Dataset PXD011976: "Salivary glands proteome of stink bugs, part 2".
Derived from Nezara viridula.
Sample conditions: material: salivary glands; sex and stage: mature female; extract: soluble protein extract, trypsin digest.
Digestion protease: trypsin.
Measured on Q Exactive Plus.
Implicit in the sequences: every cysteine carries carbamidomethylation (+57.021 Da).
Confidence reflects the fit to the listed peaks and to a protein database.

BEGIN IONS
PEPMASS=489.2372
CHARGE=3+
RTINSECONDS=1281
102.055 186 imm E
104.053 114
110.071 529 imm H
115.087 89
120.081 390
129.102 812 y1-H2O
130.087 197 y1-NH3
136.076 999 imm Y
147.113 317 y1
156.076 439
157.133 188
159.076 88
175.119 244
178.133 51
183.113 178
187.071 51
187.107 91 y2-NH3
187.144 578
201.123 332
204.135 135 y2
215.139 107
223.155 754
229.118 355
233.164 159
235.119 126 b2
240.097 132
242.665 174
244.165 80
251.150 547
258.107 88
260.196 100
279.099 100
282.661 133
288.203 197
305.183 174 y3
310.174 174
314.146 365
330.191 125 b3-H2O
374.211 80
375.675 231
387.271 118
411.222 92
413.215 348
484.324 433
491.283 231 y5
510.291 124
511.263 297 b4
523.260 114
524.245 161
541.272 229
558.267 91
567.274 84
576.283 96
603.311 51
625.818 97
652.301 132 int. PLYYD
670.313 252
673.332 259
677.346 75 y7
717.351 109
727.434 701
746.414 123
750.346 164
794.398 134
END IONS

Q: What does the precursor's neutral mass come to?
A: From (m/z − 1.00728) × 3 we get 1464.690 Da.

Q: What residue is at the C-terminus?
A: Lysine (K).

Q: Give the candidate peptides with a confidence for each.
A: HPLYYDGESVTGK (very strong, 99%)

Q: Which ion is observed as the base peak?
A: The ion at m/z 136.076 is imm Y, corresponding to the immonium ion of tyrosine.

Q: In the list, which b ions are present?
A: b2 and b4.